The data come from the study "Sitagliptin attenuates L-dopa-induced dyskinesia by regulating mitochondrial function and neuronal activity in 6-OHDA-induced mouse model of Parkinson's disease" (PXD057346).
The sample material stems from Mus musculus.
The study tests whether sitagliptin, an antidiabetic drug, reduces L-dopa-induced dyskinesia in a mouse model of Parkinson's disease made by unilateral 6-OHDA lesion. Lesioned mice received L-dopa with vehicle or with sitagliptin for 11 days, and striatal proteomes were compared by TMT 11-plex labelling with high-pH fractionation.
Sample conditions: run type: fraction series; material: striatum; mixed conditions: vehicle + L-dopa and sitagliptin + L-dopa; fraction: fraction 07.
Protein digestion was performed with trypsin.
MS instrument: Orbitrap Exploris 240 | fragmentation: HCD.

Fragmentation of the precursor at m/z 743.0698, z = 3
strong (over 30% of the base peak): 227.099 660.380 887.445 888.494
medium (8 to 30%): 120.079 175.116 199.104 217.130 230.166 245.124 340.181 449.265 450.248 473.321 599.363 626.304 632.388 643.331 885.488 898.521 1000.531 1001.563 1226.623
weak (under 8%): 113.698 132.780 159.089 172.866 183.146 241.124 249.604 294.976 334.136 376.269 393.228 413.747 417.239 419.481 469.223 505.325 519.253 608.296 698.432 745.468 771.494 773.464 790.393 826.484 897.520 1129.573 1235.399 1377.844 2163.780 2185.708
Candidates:
* [TMT6plex]-YGPLLDLPELPFPELER, 99%
Theoretical neutral mass: 2226.2139 Da; Precursor mass error: -11.8 ppm; Intensity explained: 72%; Bonds covered: 13 of 16; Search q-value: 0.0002; Protein: Remodeling and spacing factor 1 (Rsf1, E9PWW9); Neutral mass: 2226.188 Da
Marked peaks:
* 120.079 = Imm-F
* 175.116 = y1+
* 199.104 = internal-PE-CO
* 217.130 = internal-PF-CO
* 227.099 = internal-PE
* 230.166 = whole tag
* 245.124 = internal-PF
* 340.181 = internal-LPE
* 393.228 = b1+
* 417.239 = y3+
* 450.248 = b2+
* 469.223 = internal-PELE
* 626.304 = y5-NH3+
* 632.388 = a4+
* 643.331 = y5+
* 660.380 = b4+
* 745.468 = a5+
* 773.464 = b5+
* 790.393 = y6+
* 887.445 = y7+
* 888.494 = b6+
* 1000.531 = y8+
* 1001.563 = b7+
* 1129.573 = y9+
* 1226.623 = y10+